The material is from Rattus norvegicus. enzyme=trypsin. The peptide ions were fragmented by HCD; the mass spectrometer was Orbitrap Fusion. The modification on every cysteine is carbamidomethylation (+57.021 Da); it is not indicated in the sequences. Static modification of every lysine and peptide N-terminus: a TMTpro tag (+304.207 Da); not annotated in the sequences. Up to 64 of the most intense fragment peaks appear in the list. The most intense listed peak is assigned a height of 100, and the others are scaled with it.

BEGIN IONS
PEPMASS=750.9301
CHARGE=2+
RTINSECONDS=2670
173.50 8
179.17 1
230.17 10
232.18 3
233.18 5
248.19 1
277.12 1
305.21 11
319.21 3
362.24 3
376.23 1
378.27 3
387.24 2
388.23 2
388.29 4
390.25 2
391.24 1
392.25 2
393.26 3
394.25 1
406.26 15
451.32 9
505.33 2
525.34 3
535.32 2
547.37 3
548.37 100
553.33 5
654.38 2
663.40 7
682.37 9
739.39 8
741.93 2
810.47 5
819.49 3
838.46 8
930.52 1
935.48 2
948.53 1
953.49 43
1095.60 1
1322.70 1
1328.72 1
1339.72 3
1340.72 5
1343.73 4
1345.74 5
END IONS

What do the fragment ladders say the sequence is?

The precursor m/z of 750.9301 at charge 2+ translates to a neutral mass of 1499.846 Da.

y ions read from the C-terminal end; the starting point is water plus a proton (19.018):
y1 451.32: +432.30 = K(+304.21)
y2 548.37: +97.05 = P
y3 663.40: +115.03 = D
y(n) 819.49: +156.09 = a gap, perhaps R, or G + V
y(n) 948.53: +129.04 = E
y(n) 1095.60: +147.07 = F
Subtract the last y ion from the whole peptide (MH+): 405.25 = T with the terminal +304.21

b series, reading in from the N-terminus, initial value a proton (1.007):
b1 406.26: +405.25 = T with the terminal +304.21
b2 553.33: +147.07 = F
b3 682.37: +129.04 = E
b4 739.39: +57.02 = G
b5 838.46: +99.07 = V
b6 953.49: +115.03 = D
From the last b ion to the whole peptide (MH+, less water): 529.35 = a gap, perhaps K(+304.21) + P

The spectrum matches TFEGVDPK, whose calculated mass is 1499.848 Da.

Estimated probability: 99%
Fragment annotation: y1 (451.32); y2 (548.37); y3 (663.40); y5 (819.49); y6 (948.53); y7 (1095.60); b1 (406.26); b2 (553.33); b3 (682.37); b4 (739.39); b5 (838.46); b6 (953.49); y6-H2O (930.52); b2-H2O (535.32); b6-H2O (935.48); a1 (378.27); a2 (525.34); a3 (654.38); a5 (810.47); parent-H2O++ (741.93); int(FE) (277.12); cleaved tag (305.21)